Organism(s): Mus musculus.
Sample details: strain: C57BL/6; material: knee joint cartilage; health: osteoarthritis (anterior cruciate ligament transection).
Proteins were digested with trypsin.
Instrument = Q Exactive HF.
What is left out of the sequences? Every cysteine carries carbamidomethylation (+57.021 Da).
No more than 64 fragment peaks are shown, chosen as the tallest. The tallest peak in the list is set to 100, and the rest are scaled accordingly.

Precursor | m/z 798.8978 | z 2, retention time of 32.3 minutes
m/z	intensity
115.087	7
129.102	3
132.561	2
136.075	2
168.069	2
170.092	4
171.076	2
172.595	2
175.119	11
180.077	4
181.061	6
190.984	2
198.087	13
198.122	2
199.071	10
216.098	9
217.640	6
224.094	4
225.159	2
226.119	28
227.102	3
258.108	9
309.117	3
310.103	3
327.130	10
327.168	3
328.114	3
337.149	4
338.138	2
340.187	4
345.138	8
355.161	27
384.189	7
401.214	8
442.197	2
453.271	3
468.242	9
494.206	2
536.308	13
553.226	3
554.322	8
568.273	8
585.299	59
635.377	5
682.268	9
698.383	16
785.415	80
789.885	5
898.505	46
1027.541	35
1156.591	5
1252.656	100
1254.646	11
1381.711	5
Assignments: 175.119: y1; 401.214: y3; 585.299: y5; 698.383: y6; 785.415: y7; 898.505: y8; 1027.541: y9; 1252.656: y11; 216.098: b2; 345.138: b3; 442.197: b4; 384.189: y3-NH3; 568.273: y5-NH3; 198.087: b2-H2O; 199.071: b2-NH3; 327.130: b3-H2O; 328.114: b3-NH3; 553.226: b5-NH3; 682.268: b6-NH3; 789.885: precursor-H2O 2+; 198.122: PQ-CO internal; 226.119: PQ internal; 227.102: EP internal; 258.108: QE internal; 337.149: EPQ-H2O internal; 355.161: EPQ internal; 468.242: PQEI internal
What it could be: {"QSEPQEISLPSPER": "near certain"}
Mods: none
Molecular formula: C67H109N19O26
Precursor mass error: +1.2 ppm
Intensity explained: 82%
Protein's organism: Mus musculus
Neutral mass: 1595.781 Da